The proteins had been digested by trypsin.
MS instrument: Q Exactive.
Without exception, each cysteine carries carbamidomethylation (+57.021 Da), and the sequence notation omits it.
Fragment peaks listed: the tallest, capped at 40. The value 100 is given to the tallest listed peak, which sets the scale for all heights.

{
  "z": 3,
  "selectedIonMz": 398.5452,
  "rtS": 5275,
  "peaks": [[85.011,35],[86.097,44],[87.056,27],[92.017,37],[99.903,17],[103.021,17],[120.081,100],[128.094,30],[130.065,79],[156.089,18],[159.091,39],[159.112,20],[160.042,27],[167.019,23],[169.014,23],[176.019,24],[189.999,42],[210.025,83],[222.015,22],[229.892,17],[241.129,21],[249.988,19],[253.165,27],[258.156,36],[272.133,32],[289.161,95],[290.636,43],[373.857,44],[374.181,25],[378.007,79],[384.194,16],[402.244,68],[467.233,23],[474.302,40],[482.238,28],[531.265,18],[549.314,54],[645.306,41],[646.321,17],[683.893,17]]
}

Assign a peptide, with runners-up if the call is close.
TRWSNFLRN (confident, 99%)

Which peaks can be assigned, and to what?
120.081: immonium F | 289.161: y(2) | 402.244: y(3) | 549.314: y(4) | 86.097: immonium L/I | 645.306: b(5) | 159.091: immonium W | 258.156: b(2) | 272.133: y(2)-NH3 | 87.056: immonium N | 241.129: b(2)-NH3 | 531.265: b(4) | 646.321: y(5)-NH3